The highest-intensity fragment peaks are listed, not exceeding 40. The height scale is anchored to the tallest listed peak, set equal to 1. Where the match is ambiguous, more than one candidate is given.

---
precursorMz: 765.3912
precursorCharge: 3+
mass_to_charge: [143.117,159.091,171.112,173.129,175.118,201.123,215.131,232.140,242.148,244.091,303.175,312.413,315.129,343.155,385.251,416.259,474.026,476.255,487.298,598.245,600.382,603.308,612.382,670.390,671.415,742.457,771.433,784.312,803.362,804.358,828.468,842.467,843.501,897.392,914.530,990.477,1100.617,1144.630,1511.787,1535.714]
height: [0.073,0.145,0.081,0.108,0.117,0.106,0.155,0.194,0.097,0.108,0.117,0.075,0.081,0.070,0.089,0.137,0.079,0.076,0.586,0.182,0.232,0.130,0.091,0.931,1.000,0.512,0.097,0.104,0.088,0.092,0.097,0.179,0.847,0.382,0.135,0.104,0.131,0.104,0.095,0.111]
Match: ADGGPEAGELPSIGEATAALALAGR 99%
Chemical formula: C97H160N28O36 | Monoisotopic mass: 2293.1550 Da | Error: -1.4 ppm | Share of listed intensity explained: 64% | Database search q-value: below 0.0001 | Source protein: Pleckstrin homology-like domain family B member 1 (PHLDB1, Q86UU1) | Observed mass: 2293.152 Da
Identified fragments:
y1	175.118
y2	232.140
y3	303.175
y4	416.259
y5	487.298
y6	600.382
y7	671.415
y8	742.457
y9	843.501
y10	914.530
y12	1100.617
b3	244.091
b7	598.245
b9	784.312
b10	897.392
int IG-CO	143.117
int IG	171.112
int SI-CO	173.129
int SI	201.123
int LAG	242.148

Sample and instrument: The sample was sourced from Homo sapiens. The sample: material: kidney glomeruli (laser-microdissected, FFPE biopsy); clinical group: control (time zero kidney transplant). Protein digestion was performed with trypsin. Recorded on Q Exactive.